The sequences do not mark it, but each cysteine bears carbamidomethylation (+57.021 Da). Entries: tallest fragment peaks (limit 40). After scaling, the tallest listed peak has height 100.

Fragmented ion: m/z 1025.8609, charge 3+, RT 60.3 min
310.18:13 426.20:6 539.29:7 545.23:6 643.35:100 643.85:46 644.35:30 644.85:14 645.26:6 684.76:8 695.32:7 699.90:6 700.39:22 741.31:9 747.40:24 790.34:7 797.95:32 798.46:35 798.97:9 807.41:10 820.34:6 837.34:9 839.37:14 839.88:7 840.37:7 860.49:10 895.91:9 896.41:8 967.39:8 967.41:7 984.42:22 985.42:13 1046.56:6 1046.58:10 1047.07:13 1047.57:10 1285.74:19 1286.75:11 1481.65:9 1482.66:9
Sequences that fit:
* ETLSNYEFPGDDIPVIPGSALLSVEALTK | probable, 90%
Elemental formula: C139H219N31O47; Calculated mass: 3074.5700 Da; Mass error: -3.0 ppm; Intensity explained: 50%; Bonds covered: 10 of 28; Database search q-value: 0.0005; Protein: Elongation factor Tu, chloroplastic (tufA, P02991); Position in protein: 156-184; Precursor neutral mass: 3074.561 Da; Stretches of unproven order: E1-N5, Y6-E7, P9-D12, P17-L21, S23-K29
Explained peaks: 545.23 b5; 643.85 y13^2; 684.76 b12^2; 700.39 y14^2; 747.40 y7; 790.34 b14^2; 798.46 y16^2; 820.34 b7-NH3; 837.34 b7; 839.37 b15^2; 860.49 y8; 895.91 b16^2; 967.39 b8-NH3; 984.42 b8; 985.42 b8 M+1; 1047.07 y21^2; 1285.74 y13; 1286.75 y13 M+1; 1481.65 b13; 1482.66 b13 M+1

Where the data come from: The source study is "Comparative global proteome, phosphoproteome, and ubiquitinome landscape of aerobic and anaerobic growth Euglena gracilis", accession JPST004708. The sample derives from Euglena gracilis. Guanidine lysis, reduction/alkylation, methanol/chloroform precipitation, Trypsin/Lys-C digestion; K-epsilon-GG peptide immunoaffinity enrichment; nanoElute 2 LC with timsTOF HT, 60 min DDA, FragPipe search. Cleaved with trypsin. Fragment masses are of low resolution, good to about 0.5 m/z.